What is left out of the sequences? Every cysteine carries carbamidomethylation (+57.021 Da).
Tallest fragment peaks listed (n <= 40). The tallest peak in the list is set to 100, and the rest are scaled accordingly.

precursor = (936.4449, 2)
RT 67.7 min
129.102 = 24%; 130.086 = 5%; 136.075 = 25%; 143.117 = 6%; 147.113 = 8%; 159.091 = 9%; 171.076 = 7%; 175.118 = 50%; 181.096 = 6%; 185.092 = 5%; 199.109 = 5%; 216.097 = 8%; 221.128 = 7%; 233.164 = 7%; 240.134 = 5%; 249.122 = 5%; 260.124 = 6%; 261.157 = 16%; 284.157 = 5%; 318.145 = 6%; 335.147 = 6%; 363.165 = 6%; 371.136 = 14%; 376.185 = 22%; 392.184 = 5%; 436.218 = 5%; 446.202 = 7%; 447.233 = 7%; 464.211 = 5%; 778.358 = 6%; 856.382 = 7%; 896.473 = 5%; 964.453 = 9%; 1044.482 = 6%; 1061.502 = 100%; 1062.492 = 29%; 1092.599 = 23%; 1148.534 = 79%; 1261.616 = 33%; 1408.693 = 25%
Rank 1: FTSGAFLSPSVSVQECR (confidence 0.90)
PTMs: only the fixed ones; Mass error: -7.0 ppm; Intensity explained: 64%; Cleavages seen: 10 of 16; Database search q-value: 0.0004; Organism: Homo sapiens
Interpreted peaks: 175.118 [y1] | 185.092 [int(SP)] | 216.097 [int(SGA)] | 221.128 [a2] | 233.164 [int(FL-CO)] | 249.122 [b2] | 261.157 [int(FL)] | 318.145 [b3-H2O] | 335.147 [y2] | 363.165 [int(SGAF)] | 436.218 [a5] | 446.202 [b5-H2O] | 464.211 [b5] | 778.358 [y6] | 964.453 [y8] | 1044.482 [y9-NH3] | 1061.502 [y9] | 1148.534 [y10] | 1261.616 [y11] | 1408.693 [b14]

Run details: The sample is from Homo sapiens. Recorded for this sample: strain: UM-UC-3; material: cultured cells; genotype: HDAC5 overexpression (lentiviral); health: urothelial carcinoma; medium: DMEM GlutaMAX with 10% fetal calf serum. For digestion, trypsin was used. Measured on Q Exactive (HCD).